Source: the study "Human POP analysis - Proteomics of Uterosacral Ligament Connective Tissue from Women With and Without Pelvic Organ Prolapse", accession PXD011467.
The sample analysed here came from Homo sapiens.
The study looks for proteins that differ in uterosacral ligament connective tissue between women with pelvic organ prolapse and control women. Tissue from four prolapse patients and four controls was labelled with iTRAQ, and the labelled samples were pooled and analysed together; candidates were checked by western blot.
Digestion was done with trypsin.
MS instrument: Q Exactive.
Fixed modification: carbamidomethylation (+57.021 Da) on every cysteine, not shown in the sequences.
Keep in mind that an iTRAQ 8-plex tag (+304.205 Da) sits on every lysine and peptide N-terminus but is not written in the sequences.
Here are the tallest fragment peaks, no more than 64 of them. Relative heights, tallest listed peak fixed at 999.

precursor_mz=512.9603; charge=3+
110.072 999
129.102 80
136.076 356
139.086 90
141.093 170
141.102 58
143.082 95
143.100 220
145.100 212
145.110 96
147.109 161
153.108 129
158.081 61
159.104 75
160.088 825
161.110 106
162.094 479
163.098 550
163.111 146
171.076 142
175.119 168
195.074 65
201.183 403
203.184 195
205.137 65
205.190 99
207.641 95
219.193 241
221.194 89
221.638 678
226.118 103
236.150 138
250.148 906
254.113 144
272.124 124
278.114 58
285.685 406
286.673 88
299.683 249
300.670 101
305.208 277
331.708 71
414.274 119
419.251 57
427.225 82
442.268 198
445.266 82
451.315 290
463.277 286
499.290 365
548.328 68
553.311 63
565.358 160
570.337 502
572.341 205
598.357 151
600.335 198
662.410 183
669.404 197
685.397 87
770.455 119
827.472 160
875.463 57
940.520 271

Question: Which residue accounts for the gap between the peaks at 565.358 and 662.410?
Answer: The separation is 97.052, consistent with proline (P) at residue mass 97.053.

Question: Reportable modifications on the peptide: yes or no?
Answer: No, there is none to report.

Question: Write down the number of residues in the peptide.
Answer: The peptide has 8 residues.

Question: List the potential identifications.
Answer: HGVYNPNK
Estimated probability: 99%

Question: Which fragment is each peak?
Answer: [(110.07, "imm(H)"), (250.15, "b2^2+"), (221.64, "b1^2+"), (499.29, "b2"), (136.08, "imm(Y)"), (451.32, "y1"), (305.21, "intact tag"), (299.68, "b3^2+"), (442.27, "b1"), (662.41, "y3"), (565.36, "y2"), (598.36, "b3"), (414.27, "a1"), (331.71, "y3^2+"), (548.33, "y2-NH3"), (875.46, "b5")]

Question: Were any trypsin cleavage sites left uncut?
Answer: Count: 0.

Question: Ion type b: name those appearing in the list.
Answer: b1, b2, b3 and b5.